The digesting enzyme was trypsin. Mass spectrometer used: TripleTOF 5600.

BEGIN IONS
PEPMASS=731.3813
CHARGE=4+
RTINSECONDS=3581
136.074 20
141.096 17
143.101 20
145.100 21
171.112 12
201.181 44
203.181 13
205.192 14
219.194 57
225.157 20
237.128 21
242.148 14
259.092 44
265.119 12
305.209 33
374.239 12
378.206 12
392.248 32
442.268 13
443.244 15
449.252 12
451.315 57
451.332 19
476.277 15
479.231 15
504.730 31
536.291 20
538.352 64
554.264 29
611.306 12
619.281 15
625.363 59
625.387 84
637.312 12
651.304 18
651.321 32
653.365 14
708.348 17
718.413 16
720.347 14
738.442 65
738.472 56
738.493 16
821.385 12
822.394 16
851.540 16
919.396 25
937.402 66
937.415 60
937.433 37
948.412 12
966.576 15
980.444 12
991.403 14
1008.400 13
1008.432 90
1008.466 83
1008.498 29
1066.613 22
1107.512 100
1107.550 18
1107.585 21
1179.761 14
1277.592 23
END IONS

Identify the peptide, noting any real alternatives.
(+304.21)-SGSDGNDAVIGAMTYLTNILSSK(+304.21)
Certainty: 0.99

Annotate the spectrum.
136.07 = immonium Y | 378.21 = int TYL | 392.25 = b1 | 442.27 = int LTNI | 451.32 = y1 | 536.29 = b3 | 538.35 = y2 | 625.39 = y3 | 651.32 = b4 | 708.35 = b5 | 738.47 = y4 | 822.39 = b6 | 851.54 = y5 | 919.40 = b7-H2O | 937.42 = b7 | 1008.47 = b8 | 1107.51 = b9

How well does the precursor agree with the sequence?
The expected m/z is 731.3889, making the error -10.4 ppm.